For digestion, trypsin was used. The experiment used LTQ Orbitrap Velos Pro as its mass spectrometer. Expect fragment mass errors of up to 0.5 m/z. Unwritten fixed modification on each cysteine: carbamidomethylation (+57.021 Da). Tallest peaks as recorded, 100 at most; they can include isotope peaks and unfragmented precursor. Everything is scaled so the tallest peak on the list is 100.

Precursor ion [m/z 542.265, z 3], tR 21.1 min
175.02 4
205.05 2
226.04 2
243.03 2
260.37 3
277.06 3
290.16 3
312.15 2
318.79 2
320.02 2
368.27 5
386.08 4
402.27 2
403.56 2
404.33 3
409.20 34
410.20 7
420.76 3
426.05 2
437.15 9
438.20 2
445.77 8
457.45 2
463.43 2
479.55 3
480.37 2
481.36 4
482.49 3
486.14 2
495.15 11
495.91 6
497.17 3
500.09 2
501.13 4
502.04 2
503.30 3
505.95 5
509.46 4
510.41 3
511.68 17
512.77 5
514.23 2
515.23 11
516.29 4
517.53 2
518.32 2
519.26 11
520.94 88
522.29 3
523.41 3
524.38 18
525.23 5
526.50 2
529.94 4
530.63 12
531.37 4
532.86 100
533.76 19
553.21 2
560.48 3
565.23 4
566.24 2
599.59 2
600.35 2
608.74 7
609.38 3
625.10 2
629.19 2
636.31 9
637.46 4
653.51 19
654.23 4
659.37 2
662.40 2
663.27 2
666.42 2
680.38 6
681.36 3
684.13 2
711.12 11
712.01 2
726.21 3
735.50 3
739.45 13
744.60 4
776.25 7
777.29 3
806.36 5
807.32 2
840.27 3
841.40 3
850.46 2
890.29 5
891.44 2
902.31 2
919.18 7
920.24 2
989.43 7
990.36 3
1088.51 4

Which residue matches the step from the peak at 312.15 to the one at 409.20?
Here the gap is 97.05, a match for proline (P) with its residue mass of 97.05.

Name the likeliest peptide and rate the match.
M[Oxidation]GDGERIDVVQPHR
Chance of being right: 99%

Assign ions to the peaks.
y1 175.02
b2 205.05
y2 312.15
b3 320.02
y3 409.20
y3 iso1 410.20
b8-NH3++ or b8-H2O++ 437.15
b8++ 445.77
b9++ 495.15
y4-H2O 519.26
b11++ 608.74
y5 636.31
y5 iso1 637.46
y11++ 653.51
y12++ 711.12
y13++ 739.45
y7 850.46
b8 890.29
b8 iso1 891.44
b9 989.43
b9 iso1 990.36
b10 1088.51

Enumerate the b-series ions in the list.
b2, b3, b8, b9, b10 and b11.

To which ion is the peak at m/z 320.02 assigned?
Ion b3 is the peak at m/z 320.02: the first 3 residues (MGD), charge 1+.

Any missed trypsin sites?
The peptide has 1, after R6.